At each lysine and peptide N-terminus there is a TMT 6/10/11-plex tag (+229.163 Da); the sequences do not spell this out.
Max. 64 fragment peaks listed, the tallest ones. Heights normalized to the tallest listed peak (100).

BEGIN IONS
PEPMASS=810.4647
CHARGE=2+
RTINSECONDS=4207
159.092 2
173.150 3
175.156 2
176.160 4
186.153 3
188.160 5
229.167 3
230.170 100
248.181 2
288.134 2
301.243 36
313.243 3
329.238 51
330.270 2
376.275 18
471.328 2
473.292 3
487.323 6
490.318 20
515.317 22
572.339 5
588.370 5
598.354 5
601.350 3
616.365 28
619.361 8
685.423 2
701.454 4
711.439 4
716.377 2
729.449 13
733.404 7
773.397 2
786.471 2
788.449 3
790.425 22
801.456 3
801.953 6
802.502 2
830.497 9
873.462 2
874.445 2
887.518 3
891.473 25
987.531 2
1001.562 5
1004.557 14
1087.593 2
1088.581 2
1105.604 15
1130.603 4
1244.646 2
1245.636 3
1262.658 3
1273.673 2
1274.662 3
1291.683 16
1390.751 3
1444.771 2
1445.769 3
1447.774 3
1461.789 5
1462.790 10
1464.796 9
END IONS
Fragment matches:
m/z 376.275: y1
m/z 490.318: y2
m/z 619.361: y3
m/z 733.404: y4
m/z 790.425: y5
m/z 891.473: y6
m/z 1004.557: y7
m/z 1105.604: y8
m/z 1291.683: y9
m/z 329.238: b1
m/z 515.317: b2
m/z 616.365: b3
m/z 729.449: b4
m/z 830.497: b5
m/z 887.518: b6
m/z 1001.562: b7
m/z 1130.603: b8
m/z 1244.646: b9
m/z 473.292: y2-17
m/z 601.350: y3-18
m/z 716.377: y4-17
m/z 773.397: y5-17
m/z 873.462: y6-18
m/z 874.445: y6-17
m/z 987.531: y7-17
m/z 1087.593: y8-18
m/z 1088.581: y8-17
m/z 1273.673: y9-18
m/z 1274.662: y9-17
m/z 598.354: b3-18
m/z 711.439: b4-18
m/z 301.243: a1
m/z 487.323: a2
m/z 588.370: a3
m/z 701.454: a4
m/z 802.502: a5
m/z 801.456: precursor-18^2
m/z 801.953: precursor-17^2
m/z 288.134: WT internal
m/z 159.092: imm W
m/z 230.170: intact tag
Candidate: VWTLTGNENK
Confidence: firm
Competing matches: none
Modified residues: only the fixed ones | Chemical formula: C67[13C]8H120N16[15N]2O21 | Monoisotopic mass: 1618.9085 Da | Precursor error: +3.9 ppm | Share of listed intensity explained: 85% | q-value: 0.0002

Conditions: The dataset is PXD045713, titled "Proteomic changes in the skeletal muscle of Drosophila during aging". Source species: Drosophila melanogaster. Cleaved with trypsin. Fragmentation was carried out by HCD, with Orbitrap Fusion as the instrument.